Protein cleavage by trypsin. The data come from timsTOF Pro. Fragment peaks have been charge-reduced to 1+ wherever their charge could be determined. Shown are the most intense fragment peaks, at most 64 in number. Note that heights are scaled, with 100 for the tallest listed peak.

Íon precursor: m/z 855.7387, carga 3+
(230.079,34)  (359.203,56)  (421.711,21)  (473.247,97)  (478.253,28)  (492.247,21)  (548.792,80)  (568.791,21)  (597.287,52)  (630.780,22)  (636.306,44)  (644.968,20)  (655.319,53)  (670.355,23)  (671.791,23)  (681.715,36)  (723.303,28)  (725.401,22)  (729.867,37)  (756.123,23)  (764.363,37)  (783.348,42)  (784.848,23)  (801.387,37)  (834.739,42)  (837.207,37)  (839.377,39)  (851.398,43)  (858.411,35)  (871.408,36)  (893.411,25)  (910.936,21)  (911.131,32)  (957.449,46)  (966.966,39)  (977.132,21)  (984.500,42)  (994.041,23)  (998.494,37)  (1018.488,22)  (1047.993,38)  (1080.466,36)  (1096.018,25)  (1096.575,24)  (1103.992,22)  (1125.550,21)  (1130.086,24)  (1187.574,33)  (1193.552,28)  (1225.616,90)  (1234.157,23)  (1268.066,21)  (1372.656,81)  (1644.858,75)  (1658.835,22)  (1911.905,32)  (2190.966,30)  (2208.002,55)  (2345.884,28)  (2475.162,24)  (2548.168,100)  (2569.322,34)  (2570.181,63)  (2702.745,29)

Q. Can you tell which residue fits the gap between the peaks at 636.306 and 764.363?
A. For a gap of 128.057, the match is glutamine (Q), with residue mass 128.059.

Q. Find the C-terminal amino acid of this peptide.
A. Arginine, i.e. R.

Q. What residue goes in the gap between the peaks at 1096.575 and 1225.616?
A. Observed 129.041, residue mass 129.043, matched to glutamate (E).

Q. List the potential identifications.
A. GHFAELSQLLEM[Oxidation]LNDSQYNPSR
Conf.: 0.99
Lower-ranked matches: none close

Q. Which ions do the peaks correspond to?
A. 359.20 y3; 473.25 y4; 492.25 b9^2+; 548.79 b10^2+; 636.31 y5; 655.32 b6; 764.36 y6; 783.35 y13-NH3^2+; 851.40 y7; 1080.47 y9; 1096.58 b10; 1193.55 y10; 1225.62 b11; 1372.66 b12; 1911.91 b17-H2O

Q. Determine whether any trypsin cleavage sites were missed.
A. Count: 0.